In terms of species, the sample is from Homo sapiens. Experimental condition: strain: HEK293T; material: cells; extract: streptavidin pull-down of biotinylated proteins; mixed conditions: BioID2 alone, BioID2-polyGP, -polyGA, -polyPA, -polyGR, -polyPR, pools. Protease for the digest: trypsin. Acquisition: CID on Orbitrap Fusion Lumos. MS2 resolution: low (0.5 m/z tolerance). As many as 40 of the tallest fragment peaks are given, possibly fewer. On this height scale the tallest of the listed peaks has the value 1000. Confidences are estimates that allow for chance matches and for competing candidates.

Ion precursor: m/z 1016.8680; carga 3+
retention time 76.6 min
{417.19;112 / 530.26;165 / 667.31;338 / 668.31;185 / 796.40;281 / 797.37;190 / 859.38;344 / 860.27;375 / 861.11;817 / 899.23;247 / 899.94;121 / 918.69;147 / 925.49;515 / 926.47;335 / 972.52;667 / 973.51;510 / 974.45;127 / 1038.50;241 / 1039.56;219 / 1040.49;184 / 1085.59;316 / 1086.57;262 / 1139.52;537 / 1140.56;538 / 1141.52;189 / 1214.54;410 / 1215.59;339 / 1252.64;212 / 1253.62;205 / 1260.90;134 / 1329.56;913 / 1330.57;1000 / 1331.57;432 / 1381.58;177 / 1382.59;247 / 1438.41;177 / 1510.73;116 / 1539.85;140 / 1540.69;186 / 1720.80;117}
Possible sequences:
- (+229.16)-ELEEEIIEDPIQELTIEEHLIER (0.99)
Mods: a TMT 6/10/11-plex tag on the N-terminus; Molecular formula: C131[13C]4H219N30[15N]O48; Precursor error: +2.2 ppm; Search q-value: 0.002; Protein: Nucleolar complex protein 3 homolog (NOC3L, Q8WTT2); Position in protein: 185-207; Precursor neutral mass: 3047.582 Da; Residues whose order the peaks leave open: E1-E5, P10-I11, I21-R23
Matched peaks: [(417.19, "y3"), (530.26, "y4"), (667.31, "y5"), (668.31, "y5 13C"), (796.40, "y6"), (859.38, "b5"), (860.27, "y14 2+"), (899.23, "b13 2+"), (925.49, "y7"), (926.47, "y7 13C"), (972.52, "b6"), (973.51, "b6 13C"), (1038.50, "y8"), (1085.59, "b7"), (1086.57, "b7 13C"), (1139.52, "y9"), (1214.54, "b8"), (1215.59, "b8 13C"), (1252.64, "y10"), (1253.62, "y10 13C"), (1329.56, "b9"), (1381.58, "y11"), (1539.85, "b11")]